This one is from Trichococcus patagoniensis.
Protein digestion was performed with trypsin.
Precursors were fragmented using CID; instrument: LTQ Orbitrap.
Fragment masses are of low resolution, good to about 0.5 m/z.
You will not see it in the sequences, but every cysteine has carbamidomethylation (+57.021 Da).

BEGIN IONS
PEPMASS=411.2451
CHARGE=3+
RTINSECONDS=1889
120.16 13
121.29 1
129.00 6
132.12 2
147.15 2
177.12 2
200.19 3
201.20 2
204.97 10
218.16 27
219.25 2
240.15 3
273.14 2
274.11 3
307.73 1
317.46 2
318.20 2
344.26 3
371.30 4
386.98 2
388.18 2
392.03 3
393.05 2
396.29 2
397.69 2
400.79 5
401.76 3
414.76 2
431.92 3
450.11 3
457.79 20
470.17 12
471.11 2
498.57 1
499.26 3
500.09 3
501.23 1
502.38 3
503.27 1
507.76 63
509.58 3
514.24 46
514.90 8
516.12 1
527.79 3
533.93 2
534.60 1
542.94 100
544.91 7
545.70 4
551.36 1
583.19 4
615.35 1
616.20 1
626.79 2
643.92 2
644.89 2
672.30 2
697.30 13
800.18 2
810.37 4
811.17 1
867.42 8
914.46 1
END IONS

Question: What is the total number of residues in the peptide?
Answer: Length: 11 residues.

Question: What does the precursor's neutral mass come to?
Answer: Subtract 1.00728 from the m/z and multiply the result by 3: 1230.713 Da.

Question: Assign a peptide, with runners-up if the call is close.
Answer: FGLNIVRVDAK (confidence 99%)

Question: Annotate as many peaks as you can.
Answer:
542.94,y10²⁺ or b10²⁺
507.76,b9²⁺
514.24,y9²⁺
218.16,y2
457.79,y8²⁺
204.97,b2
129.00,y1-H2O
450.11,b8²⁺
344.26,y6²⁺
273.14,b5²⁺

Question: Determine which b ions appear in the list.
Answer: b2, b5, b8 and b9.